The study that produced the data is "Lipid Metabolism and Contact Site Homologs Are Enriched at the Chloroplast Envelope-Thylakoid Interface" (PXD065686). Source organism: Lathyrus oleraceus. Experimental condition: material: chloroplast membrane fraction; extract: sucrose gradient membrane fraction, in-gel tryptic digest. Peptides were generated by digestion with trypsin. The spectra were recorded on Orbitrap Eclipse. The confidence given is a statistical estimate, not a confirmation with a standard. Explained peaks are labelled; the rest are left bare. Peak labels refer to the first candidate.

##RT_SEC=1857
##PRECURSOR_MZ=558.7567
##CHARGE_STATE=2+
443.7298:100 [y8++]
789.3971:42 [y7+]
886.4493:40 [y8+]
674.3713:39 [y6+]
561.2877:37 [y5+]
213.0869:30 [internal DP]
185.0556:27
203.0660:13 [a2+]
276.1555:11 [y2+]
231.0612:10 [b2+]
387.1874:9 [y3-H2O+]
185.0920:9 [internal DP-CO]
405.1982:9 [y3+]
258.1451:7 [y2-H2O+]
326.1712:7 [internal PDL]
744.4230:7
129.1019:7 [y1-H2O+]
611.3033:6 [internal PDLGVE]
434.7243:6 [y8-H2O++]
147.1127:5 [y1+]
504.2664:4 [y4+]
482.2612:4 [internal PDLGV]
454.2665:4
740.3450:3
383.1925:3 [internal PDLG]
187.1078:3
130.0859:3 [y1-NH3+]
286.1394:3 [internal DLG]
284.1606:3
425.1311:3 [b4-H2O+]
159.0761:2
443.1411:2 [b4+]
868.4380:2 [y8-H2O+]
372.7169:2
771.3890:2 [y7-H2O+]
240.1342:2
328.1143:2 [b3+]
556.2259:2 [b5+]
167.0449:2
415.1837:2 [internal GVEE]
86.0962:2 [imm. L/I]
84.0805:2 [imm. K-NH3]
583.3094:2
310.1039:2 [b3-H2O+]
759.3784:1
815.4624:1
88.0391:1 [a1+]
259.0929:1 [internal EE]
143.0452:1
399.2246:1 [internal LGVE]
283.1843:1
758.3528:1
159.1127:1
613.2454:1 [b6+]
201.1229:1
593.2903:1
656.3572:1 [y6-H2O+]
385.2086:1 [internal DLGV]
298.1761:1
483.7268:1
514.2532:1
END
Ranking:
#1 DDPDLGVEEK [0.99]
Elemental formula: C46H73N11O21
Calculated mass: 1115.4982 Da
Precursor mass error: +0.5 ppm
Matched intensity: 86%
Bonds covered: 8 of 9
Order not fixed by the main ion series: none